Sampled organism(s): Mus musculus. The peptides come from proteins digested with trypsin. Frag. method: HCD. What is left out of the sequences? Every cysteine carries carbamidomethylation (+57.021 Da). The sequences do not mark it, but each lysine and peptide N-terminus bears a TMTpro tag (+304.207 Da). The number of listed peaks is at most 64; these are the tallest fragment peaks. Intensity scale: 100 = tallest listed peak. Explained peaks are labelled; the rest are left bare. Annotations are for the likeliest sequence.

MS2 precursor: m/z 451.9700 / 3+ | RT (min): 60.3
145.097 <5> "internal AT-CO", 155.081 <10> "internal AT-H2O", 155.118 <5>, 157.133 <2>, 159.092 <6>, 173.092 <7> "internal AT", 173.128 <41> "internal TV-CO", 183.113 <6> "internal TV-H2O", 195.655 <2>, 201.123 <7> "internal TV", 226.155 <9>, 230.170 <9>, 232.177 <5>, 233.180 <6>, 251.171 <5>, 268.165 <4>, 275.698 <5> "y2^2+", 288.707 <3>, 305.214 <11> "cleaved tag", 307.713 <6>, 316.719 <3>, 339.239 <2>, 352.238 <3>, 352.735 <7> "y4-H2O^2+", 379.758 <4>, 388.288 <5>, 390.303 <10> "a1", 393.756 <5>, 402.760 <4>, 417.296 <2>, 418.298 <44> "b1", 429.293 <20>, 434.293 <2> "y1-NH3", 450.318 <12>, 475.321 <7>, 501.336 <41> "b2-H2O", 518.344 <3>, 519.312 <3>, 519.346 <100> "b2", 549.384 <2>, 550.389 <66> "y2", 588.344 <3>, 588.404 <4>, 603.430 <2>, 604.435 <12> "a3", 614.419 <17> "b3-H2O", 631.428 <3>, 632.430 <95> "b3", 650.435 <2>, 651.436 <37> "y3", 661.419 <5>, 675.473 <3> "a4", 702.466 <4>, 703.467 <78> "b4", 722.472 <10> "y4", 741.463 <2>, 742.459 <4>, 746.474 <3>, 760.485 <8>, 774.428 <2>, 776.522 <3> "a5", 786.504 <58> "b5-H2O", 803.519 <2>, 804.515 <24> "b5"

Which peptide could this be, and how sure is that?
ITLATVK (confidence 90%)

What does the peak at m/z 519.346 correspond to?
m/z 519.346 is assigned as b2, that is, the first 2 residues (IT), charge 1+.